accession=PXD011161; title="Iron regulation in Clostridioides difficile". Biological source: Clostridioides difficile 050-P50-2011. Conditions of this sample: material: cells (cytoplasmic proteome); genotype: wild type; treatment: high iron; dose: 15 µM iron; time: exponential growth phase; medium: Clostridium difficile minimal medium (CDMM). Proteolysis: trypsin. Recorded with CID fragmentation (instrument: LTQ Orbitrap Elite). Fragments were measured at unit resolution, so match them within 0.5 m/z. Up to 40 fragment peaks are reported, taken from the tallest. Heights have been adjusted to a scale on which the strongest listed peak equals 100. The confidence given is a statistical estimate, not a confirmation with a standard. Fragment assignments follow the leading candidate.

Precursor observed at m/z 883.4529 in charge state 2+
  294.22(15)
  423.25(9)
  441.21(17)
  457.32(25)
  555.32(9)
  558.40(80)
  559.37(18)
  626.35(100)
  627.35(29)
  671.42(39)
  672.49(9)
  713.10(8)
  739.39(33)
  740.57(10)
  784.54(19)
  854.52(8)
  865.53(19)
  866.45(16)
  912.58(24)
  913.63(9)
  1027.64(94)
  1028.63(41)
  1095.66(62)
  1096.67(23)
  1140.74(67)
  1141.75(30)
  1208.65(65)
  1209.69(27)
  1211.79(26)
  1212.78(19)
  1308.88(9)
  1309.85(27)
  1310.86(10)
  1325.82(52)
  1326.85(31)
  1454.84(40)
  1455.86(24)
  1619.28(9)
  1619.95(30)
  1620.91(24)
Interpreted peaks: {"y2 +FK": 294.22, "y3 +Y": 457.32, "y4 +T": 558.40, "y5 +I": 671.42, "y6 +I": 784.54, "y7 +Q": 912.58, "y8 +D": 1027.64, "y9 +L": 1140.74, "y10 +A": 1211.79, "y11 +N": 1325.82, "y12++ +V": 713.10, "b4": 441.21, "b5 +N": 555.32, "b6 +A": 626.35, "b7 +L": 739.39, "b8 +D": 854.52, "b10 +QI": 1095.66, "b11 +I": 1208.65, "b12 +T": 1309.85, "b14 +YF": 1619.95, "b4-H2O": 423.25, "b13-H2O": 1454.84, "y4 isotope": 559.37, "b6 isotope": 627.35, "y5 isotope": 672.49, "b7 isotope": 740.57, "y7 isotope": 913.63, "y8 isotope": 1028.63, "b10 isotope": 1096.67, "y9 isotope": 1141.75, "b11 isotope": 1209.69, "y10 isotope": 1212.78, "b12 isotope": 1310.86, "y11 isotope": 1326.85, "b13-H2O isotope": 1455.86, "b14 isotope": 1620.91}
Call: (pyro)-QETVNALDQIITYFK
How sure: 0.99
Runners-up: none found
Molecular formula: C81H124N18O26 | Precursor mass error: -1.2 ppm | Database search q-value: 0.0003 | Neutral mass: 1764.891 Da